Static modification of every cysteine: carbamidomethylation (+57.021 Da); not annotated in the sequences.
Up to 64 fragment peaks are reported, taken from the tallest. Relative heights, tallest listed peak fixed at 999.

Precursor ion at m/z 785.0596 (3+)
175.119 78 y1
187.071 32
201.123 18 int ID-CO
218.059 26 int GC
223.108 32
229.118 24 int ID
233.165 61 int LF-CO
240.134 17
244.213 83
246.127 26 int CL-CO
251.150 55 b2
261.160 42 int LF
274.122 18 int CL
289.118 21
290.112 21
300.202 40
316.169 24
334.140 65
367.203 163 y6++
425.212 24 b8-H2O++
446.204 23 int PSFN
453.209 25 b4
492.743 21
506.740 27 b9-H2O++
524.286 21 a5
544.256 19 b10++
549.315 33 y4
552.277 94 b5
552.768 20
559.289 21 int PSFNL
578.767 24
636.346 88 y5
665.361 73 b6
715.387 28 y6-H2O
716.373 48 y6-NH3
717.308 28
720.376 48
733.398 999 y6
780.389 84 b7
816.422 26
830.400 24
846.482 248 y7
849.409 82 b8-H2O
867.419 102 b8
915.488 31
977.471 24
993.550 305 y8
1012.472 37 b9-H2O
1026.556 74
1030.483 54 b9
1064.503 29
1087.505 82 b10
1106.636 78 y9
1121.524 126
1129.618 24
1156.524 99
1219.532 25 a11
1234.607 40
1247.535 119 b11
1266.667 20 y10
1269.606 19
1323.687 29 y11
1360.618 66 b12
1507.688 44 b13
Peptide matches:
#1 IHSDVIDSYGCLFLPSFNLR	99%
Mods: only the fixed ones
Theoretical neutral mass: 2352.1573 Da
Taxon: Entamoeba histolytica
Observed mass: 2352.157 Da

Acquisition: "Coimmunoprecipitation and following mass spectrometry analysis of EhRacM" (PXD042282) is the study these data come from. Organism: Entamoeba histolytica HM-1:IMSS. Conditions of this sample: strain: HM-1:IMSS; material: trophozoites; genotype: empty vector (pEhEx-HA mock); treatment: DSP crosslinking; medium: BIS medium; extract: anti-HA co-immunoprecipitation eluate. For digestion, trypsin was used. MS instrument: Orbitrap Fusion Lumos.